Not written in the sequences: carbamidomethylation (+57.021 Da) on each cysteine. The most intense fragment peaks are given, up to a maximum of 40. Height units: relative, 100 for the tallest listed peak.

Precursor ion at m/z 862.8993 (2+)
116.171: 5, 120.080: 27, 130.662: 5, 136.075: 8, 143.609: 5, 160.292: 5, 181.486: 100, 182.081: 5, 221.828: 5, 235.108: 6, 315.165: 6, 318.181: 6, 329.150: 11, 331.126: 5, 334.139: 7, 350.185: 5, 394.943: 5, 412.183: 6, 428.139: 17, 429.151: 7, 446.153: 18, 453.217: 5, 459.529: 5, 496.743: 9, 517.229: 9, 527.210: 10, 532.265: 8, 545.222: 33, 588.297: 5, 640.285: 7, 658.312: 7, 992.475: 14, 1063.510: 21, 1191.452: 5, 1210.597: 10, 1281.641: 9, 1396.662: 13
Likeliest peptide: IDQLHQEQAFADFY - 90%
Modified residues: none; Monoisotopic mass: 1723.7842 Da; Matched intensity: 33%; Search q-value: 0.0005; From protein: Sorting nexin-2 (SNX2, O60749); Residues: 374-387; Specificity: one end was not made by the enzyme; Order not fixed by the main ion series: I1-Q8
Ions assigned: F immonium at 120.080, b9 at 1063.510, b8 at 992.475, b12 at 1396.662, y2 at 329.150, b10 at 1210.597, b11 at 1281.641, b8++ at 496.743, b9++ at 532.265, Y immonium at 136.075, int. FAD at 334.139, y1 at 182.081

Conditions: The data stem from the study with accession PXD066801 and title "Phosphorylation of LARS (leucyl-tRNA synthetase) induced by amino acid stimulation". Derived from Homo sapiens. Experimental condition: strain: HEK293T; material: cells; genotype: overexpression of FLAG-tagged LARS; extract: anti-FLAG affinity purification, in-gel digest of LARS band. Protease: trypsin. Run on Orbitrap Eclipse.